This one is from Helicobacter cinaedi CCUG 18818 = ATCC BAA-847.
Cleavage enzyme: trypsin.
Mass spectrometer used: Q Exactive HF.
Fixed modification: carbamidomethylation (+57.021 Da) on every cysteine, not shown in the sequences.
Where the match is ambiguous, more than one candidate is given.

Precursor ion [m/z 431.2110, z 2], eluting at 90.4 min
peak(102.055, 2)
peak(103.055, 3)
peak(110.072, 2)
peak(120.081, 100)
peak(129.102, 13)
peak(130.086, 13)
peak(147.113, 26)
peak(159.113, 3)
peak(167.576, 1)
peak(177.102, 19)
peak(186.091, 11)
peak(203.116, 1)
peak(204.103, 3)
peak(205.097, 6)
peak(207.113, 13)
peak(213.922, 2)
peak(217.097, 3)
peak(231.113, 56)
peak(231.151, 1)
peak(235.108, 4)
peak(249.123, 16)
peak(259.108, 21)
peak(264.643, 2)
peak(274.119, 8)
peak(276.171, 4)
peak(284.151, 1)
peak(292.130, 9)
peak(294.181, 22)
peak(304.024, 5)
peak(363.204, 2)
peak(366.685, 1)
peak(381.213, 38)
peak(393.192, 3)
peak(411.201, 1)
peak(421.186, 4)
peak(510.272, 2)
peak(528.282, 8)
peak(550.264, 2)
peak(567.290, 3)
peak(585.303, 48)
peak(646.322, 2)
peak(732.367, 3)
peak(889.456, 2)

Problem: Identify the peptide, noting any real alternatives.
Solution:
  EFGFSFK: 0.99

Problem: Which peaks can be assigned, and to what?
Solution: 147.113 y1; 294.181 y2; 381.213 y3; 528.282 y4; 264.643 y4(2+); 585.303 y5; 732.367 y6; 366.685 y6(2+); 129.102 y1-H2O; 130.086 y1-NH3; 276.171 y2-H2O; 363.204 y3-H2O; 510.272 y4-H2O; 567.290 y5-H2O; 284.151 y5-H2O(2+); 259.108 b2-H2O; 102.055 a1; 249.123 a2; 177.102 int(FG-CO); 205.097 int(FG); 207.113 int(FS-CO); 217.097 int(FS-H2O); 235.108 int(FS); 274.119 int(GFS-H2O); 292.130 int(GFS); 120.081 immonium F